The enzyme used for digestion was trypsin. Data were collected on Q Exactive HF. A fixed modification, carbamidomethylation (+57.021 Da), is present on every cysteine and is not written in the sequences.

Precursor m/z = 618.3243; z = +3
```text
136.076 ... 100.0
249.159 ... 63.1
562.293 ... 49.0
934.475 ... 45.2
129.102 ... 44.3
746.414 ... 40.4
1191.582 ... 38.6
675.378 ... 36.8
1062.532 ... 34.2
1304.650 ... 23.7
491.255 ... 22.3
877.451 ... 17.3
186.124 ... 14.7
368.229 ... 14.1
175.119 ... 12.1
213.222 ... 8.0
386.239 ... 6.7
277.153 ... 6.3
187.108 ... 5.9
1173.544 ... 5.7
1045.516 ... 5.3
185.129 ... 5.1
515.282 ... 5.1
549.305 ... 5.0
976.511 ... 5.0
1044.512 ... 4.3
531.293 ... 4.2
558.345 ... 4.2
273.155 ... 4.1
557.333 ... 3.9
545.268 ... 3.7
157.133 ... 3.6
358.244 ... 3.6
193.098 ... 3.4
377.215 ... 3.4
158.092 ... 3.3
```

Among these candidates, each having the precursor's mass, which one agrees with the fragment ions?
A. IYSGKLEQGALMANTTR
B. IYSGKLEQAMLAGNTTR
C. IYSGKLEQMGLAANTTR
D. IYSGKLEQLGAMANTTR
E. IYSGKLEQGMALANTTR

Choice E (IYSGKLEQGMALANTTR).

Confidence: firm
Marked peaks: {"136.076": "immonium Y", "249.159": "a(2)", "562.293": "y(5)", "934.475": "y(9)", "746.414": "y(7)", "1191.582": "y(11)", "675.378": "y(6)", "1062.532": "y(10)", "1304.650": "y(12)", "491.255": "y(4)", "877.451": "y(8)", "186.124": "internal GK", "175.119": "y(1)", "386.239": "internal SGKL", "277.153": "b(2)", "1045.516": "y(10)-NH3", "185.129": "internal AL", "549.305": "b(5)", "976.511": "b(9)", "1044.512": "y(10)-H2O", "531.293": "b(5)-H2O", "273.155": "internal SGK", "545.268": "y(5)-NH3", "157.133": "internal AL-CO", "377.215": "y(3)", "158.092": "y(1)-NH3"}